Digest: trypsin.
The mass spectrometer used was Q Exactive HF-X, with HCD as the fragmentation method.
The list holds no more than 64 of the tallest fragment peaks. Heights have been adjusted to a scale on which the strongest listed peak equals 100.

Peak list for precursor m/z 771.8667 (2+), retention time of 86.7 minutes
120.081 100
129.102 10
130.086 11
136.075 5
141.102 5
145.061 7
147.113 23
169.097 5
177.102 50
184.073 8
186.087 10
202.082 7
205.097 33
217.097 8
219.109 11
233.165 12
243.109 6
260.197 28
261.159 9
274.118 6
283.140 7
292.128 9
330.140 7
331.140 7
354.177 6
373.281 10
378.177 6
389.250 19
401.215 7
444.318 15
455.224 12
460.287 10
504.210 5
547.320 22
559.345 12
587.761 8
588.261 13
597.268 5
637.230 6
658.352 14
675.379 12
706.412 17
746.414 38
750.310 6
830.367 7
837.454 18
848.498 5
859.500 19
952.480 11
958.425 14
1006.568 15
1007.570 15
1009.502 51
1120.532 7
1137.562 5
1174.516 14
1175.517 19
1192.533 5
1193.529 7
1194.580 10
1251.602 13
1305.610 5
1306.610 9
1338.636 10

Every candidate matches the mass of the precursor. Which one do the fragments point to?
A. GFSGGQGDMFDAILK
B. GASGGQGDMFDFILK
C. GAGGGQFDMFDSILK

A, GFSGGQGDMFDAILK. Matching the b and y ions to the spectrum gives 15 for A, 4 for B and 5 for C.

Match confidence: confident
What each peak is: 147.113: y1+; 260.197: y2+; 373.281: y3+; 444.318: y4+; 559.345: y5+; 706.412: y6+; 837.454: y7+; 952.480: y8+; 1009.502: y9+; 1137.562: y10+; 1194.580: y11+; 1251.602: y12+; 1338.636: y13+; 205.097: b2+; 292.128: b3+; 129.102: y1-H2O+; 130.086: y1-NH3+; 1120.532: y10-NH3+; 274.118: b3-H2O+; 331.140: b4-H2O+; 177.102: a2+; 145.061: internal SG; 184.073: internal SGG-H2O; 186.087: internal GQ; 202.082: internal SGG; 243.109: internal GGQ; 330.140: internal SGGQ; 120.081: imm F